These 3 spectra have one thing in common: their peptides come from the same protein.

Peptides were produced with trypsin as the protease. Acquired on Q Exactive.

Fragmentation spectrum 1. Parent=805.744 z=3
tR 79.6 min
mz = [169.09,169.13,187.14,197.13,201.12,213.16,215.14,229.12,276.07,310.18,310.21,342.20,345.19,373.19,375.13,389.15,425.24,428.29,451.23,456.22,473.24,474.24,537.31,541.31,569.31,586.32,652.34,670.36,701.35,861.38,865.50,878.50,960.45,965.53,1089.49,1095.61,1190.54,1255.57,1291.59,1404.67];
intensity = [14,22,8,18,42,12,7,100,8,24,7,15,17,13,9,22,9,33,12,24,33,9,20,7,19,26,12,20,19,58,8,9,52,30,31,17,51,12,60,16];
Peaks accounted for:
310.18 y2+ +YK
473.24 y3+ +Y
586.32 y4+ +L
701.35 y5+ +D
861.38 y6+ +C(cam)
960.45 y7+ +V
1089.49 y8+ +E
1190.54 y9+ +T
1291.59 y10+ +T
1404.67 y11+ +L
229.12 b2+ +VE
342.20 b3+ +L
201.12 a2+
169.13 int(PV-CO)
187.14 int(TL-CO)
197.13 int(PV)
215.14 int(TL)
276.07 int(C(cam)D)
310.21 int(LPV)
373.19 int(PAGF)
375.13 int(VC(cam)D)
389.15 int(EVC(cam))
474.24 int(PAGFT)
569.31 int(PVPAGF)
Leading candidate: VELPVPAGFTLTTEVC(cam)DLYYK
Probability correct: 0.99

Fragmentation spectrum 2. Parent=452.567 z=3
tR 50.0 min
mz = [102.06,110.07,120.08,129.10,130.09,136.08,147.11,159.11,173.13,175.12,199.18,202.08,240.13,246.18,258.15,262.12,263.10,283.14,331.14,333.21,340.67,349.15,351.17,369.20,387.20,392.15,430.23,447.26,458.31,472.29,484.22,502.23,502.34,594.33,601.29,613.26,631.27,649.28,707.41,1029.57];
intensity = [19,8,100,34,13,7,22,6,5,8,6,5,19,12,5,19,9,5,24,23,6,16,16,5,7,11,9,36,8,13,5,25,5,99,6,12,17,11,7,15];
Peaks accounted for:
147.11 y1+ +K
246.18 y2+ +V
333.21 y3+ +S
447.26 y4+ +N
594.33 y5+ +F
707.41 y6+ +I
258.15 b2+ +EK
649.28 b5+ +FDE
129.10 y1-H2O+
130.09 y1-NH3+
430.23 y4-NH3+
240.13 b2-H2O+
387.20 b3-H2O+
502.23 b4-H2O+
631.27 b5-H2O+
102.06 a1+
202.08 int(NS)
262.12 int(FN)
263.10 int(FD)
331.14 int(FNS-H2O)
349.15 int(FNS)
392.15 int(FDE)
120.08 Imm-F
Leading candidate: EKFDEIFNSVK
Probability correct: 0.99

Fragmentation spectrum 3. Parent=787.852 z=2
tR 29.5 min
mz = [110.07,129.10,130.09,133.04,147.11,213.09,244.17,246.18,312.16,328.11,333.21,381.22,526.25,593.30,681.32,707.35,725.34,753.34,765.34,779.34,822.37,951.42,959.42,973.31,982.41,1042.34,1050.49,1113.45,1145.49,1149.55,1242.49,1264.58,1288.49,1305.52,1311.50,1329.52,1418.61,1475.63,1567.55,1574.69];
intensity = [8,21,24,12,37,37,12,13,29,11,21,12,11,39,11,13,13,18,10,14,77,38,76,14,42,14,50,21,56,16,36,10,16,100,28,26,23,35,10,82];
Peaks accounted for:
147.11 y1+ +K
246.18 y2+ +V
333.21 y3+ +S
593.30 y5+ +ME
765.34 y7+ +GD
822.37 y8+ +G
959.42 y9+ +H
1145.49 y11+ +GE
1305.52 y12+ +C(cam)
1418.61 y13+ +I
1475.63 y14+ +G
753.34 b7+
982.41 b10+ +GGD
1113.45 b11+ +M
1242.49 b12+ +E
1329.52 b13+ +S
130.09 y1-NH3+
1288.49 y12-NH3+
1311.50 b13-H2O+
129.10 a2+
725.34 a7+
779.34 precursor-NH3++
1574.69 precursor+
110.07 Imm-H
133.04 Imm-C(cam)
Leading candidate: VGIC(cam)GEHGGDMESVK
Probability correct: 0.99
Another precursor seems to contribute: VDPDVVEDNPDHPK [z=2] - y2+ 244.17, b3+ 312.16, y3+ 381.22, b5+ 526.25, y6+ 707.35, y8+ 951.42, y9+ 1050.49, y10+ 1149.55, y11+ 1264.58

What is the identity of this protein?
Pyruvate, phosphate dikinase (ppdK, A0A0B7GVS2, Treponema phagedenis).

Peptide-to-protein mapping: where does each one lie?
VELPVPAGFTLTTEVCDLYYK (38-58), EKFDEIFNSVK (156-166), VGICGEHGGDMESVK (848-862).

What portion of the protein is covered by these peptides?
Coverage: 47 of 896 residues, 5%.